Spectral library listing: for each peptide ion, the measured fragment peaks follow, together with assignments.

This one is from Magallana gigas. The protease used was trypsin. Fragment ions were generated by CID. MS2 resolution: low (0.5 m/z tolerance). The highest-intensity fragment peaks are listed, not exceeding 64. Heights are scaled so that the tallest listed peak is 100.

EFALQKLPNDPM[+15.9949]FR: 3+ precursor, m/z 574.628
283.82	5	?
398.22	8	y6^2
406.90	4	?
414.98	10	?
416.22	7	?
443.14	40	b4-H2O
444.11	6	b4-H2O isotope
446.39	5	?
446.99	44	y7^2
459.17	9	y11^3
461.17	4	b4
482.77	10	y12^3
496.98	6	?
499.31	4	?
500.53	4	?
502.92	4	?
503.59	14	y8^2
515.65	6	?
517.43	5	?
520.51	13	?
526.54	6	?
535.70	8	?
551.48	5	?
553.44	5	?
556.57	5	?
558.64	9	?
562.57	22	?
563.20	15	?
564.52	6	?
565.67	14	?
566.39	25	y4
567.45	62	y9^2
568.19	15	?
602.91	15	?
603.62	11	?
619.47	5	?
622.78	17	?
623.48	10	?
631.44	100	y10^2
632.08	51	?
653.69	71	?
654.59	8	?
675.89	5	?
681.37	6	y5
688.13	23	y11^2
689.78	5	?
695.60	7	?
699.44	6	b6-H2O
709.98	17	?
710.73	14	?
723.70	31	y12^2
736.39	7	?
737.14	5	?
744.73	10	?
745.60	5	?
753.76	35	?
754.68	8	?
772.19	5	?
789.66	6	?
795.44	5	y6
812.48	17	b7-H2O
813.52	5	b7-H2O isotope
892.45	20	y7
893.45	9	y7 isotope
Confidence: 0.99

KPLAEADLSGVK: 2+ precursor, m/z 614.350
226.28	4	b2
304.31	2	?
321.31	7	b3-H2O
339.36	2	b3
366.29	2	?
391.35	4	?
392.30	2	?
410.30	3	b4
478.36	7	?
498.41	2	?
503.40	18	y5
504.39	3	y5 isotope
505.41	6	?
508.27	3	?
532.56	2	?
539.55	3	?
541.53	2	?
549.13	2	?
550.59	34	y11^2
551.64	2	?
561.51	2	?
572.67	2	?
573.68	3	?
581.82	9	?
582.70	7	?
583.69	5	?
585.15	2	?
586.33	2	?
587.30	2	?
591.57	6	?
592.54	12	b6-H2O
595.69	3	?
596.46	14	?
597.26	8	?
605.40	100	precursor-H2O^2
606.08	72	?
637.38	2	?
667.49	3	?
689.51	7	y7
690.55	2	y7 isotope
707.52	3	b7-H2O
720.41	8	?
725.45	15	b7
726.53	4	b7 isotope
750.35	3	?
783.71	2	?
791.41	6	?
818.52	8	y8
819.50	3	y8 isotope
837.26	3	?
838.51	3	b8
862.50	6	?
889.48	21	y9
890.53	8	y9 isotope
925.61	2	b9
982.50	3	b10
983.52	2	b10 isotope
1000.43	2	?
1002.54	15	y10
1003.61	6	y10 isotope
1081.66	8	?
1082.62	3	?
1099.60	21	y11
1100.62	9	y11 isotope
Confidence: 0.99

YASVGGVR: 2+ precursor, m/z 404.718
136.06	5	?
147.10	2	?
175.21	3	y1
180.19	2	?
207.14	16	a2
222.70	1	?
235.11	21	b2
254.83	3	?
260.24	2	?
261.20	1	?
262.28	1	?
263.25	2	?
274.17	2	?
276.27	1	?
278.77	10	y6-H2O^2
288.53	3	?
289.30	4	?
304.24	2	?
322.13	5	b3
331.28	4	y3
344.24	2	?
345.28	3	?
346.31	2	?
347.36	3	?
353.40	4	?
354.52	1	?
371.54	3	?
372.46	4	?
373.31	1	?
374.49	2	?
375.24	4	?
383.59	2	?
384.51	2	?
385.59	2	?
386.33	7	?
387.14	5	?
388.32	22	y4
389.31	2	y4 isotope
392.40	5	?
393.43	2	?
395.68	100	precursor-H2O^2
396.48	4	?
398.13	7	?
398.76	1	?
421.39	2	b4
444.32	2	?
457.51	2	?
460.22	2	?
487.41	7	y5
506.39	2	?
508.46	3	?
530.18	2	?
531.33	1	?
533.38	3	?
534.44	2	?
545.34	2	?
546.42	5	?
547.37	2	?
556.52	3	?
574.38	59	y6
598.12	1	?
643.17	2	?
645.46	3	y7
705.35	2	?
Confidence: 0.99